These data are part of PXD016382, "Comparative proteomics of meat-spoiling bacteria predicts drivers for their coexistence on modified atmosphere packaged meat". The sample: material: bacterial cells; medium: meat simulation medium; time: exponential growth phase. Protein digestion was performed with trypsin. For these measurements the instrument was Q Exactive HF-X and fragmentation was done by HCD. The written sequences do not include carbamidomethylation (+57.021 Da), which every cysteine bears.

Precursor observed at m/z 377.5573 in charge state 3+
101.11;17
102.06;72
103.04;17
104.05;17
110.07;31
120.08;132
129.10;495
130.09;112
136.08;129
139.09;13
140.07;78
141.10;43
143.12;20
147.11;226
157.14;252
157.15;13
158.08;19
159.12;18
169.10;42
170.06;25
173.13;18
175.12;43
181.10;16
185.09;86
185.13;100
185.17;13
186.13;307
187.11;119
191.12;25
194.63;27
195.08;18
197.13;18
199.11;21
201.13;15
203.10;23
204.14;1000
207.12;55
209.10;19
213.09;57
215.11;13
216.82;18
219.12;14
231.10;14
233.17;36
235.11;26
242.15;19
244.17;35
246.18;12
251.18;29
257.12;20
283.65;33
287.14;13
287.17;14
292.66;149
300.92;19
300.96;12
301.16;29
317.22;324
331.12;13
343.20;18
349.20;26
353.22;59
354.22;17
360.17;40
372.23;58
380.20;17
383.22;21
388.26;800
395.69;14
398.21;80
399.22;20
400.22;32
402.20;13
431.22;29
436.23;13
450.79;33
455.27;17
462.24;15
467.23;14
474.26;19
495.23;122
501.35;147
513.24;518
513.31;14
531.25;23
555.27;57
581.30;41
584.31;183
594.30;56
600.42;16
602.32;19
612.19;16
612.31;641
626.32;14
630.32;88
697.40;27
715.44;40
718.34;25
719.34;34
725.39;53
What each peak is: imm. K 101.11 | a1 102.06 | y1-18 129.10 | y1-17 130.09 | y1 147.11 | int. IA-28 157.14 | y3^2+ 159.12 | int. IA 185.13 | y2-18 186.13 | y2-17 187.11 | y4^2+ 194.63 | a2 203.10 | y2 204.14 | b2-18 213.09 | int. DV 215.11 | b2 231.10 | int. AIG 242.15 | y5^2+ 251.18 | b5-18^2+ 257.12 | int. TGK 287.17 | int. GKD 301.16 | y3 317.22 | int. KDV 343.20 | y4 388.26 | b4-18 398.21 | int. GKDV 400.22 | int. TGKD 402.20 | y9^2+ 450.79 | y5 501.35 | b5-18 513.24 | b5 531.25 | y6 600.42 | a6 602.32 | b6-18 612.31 | b6 630.32 | y7 715.44 | b7-18 725.39
Possible peptides:
- ETGKDVIAIGK	confident
Mods: none; Chemical formula: C49H87N13O17; Precursor mass error: +13.9 ppm; Bond coverage: 8 of 10; From protein: Phosphopentomutase (deoB, A0A4R9CID2); Residues: 227-237; Species: Carnobacterium divergens; Precursor neutral mass: 1129.650 Da